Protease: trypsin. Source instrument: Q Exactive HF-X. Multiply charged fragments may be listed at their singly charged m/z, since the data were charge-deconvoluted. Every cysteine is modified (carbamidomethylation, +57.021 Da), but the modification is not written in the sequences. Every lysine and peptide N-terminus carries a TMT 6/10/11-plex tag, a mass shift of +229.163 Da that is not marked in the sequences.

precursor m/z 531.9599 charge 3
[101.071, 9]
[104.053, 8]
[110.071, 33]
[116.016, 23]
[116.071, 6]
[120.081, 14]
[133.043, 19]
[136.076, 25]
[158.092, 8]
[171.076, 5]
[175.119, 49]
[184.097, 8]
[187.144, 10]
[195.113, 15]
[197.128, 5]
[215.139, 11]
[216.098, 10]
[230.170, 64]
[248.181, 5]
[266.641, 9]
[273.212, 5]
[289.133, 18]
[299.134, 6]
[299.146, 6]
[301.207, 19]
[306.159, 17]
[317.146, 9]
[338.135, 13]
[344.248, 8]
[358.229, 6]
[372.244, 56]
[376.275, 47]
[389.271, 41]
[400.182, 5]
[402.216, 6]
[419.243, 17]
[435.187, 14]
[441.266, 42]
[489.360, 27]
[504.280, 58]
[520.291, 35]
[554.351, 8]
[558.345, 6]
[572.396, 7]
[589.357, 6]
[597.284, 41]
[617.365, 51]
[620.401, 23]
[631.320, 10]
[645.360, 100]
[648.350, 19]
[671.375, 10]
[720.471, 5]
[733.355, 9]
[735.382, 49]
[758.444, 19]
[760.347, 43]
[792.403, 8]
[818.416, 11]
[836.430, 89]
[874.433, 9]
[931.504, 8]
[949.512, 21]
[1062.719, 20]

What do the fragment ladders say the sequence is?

With m/z 531.9599 and charge 3+, the precursor has a neutral mass of 1592.858 Da.

y series | from C-terminus | start H2O + H+ (19.018):
y1 175.119: +156.101 = R
y2 306.159: +131.040 = M
y3 419.243: +113.084 = L/I
y4 520.291: +101.048 = T
y5 648.350: +128.059 = Q
y6 735.382: +87.032 = S
y7 836.430: +101.048 = T
y8 949.512: +113.082 = L/I
Intact peptide (MH+) less the final y ion: 644.35 = a gap, left open

The b ions, taken from the N-terminus, build up from a proton (1.007):
b1 301.207: +300.200 = A with the terminal +229.16
b2 372.244: +71.037 = A
b4 645.360: +273.116 = a mass that would fit C(+57.02) + L/I, or S + W
b5 758.444: +113.084 = L/I

Together the steps give AA(273.116 Da)LTSQTLMR, with each open stretch written as its mass. L is written for L/I.

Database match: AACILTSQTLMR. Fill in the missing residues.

C(cam)I accounts for the 273.116 gap (calc. 273.115).
The whole peptide comes to 1592.858 Da, against 1592.858 measured.

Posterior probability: 99%
Assigned peaks: 101.071 -> Imm-Q, 104.053 -> Imm-M, 133.043 -> Imm-C(cam), 158.092 -> y1-NH3, 175.119 -> y1, 187.144 -> int LT-CO, 197.128 -> int LT-H2O, 215.139 -> int LT, 216.098 -> int SQ, 230.170 -> tag ion, 273.212 -> a1, 289.133 -> y2-NH3, 299.134 -> int TSQ-H2O, 301.207 -> b1, 306.159 -> y2, 317.146 -> int TSQ, 344.248 -> a2, 372.244 -> b2, 402.216 -> y3-NH3, 419.243 -> y3, 504.280 -> a3, 520.291 -> y4, 617.365 -> a4, 631.320 -> y5-NH3, 645.360 -> b4, 648.350 -> y5, 735.382 -> y6, 758.444 -> b5, 818.416 -> y7-H2O, 836.430 -> y7, 931.504 -> y8-H2O, 949.512 -> y8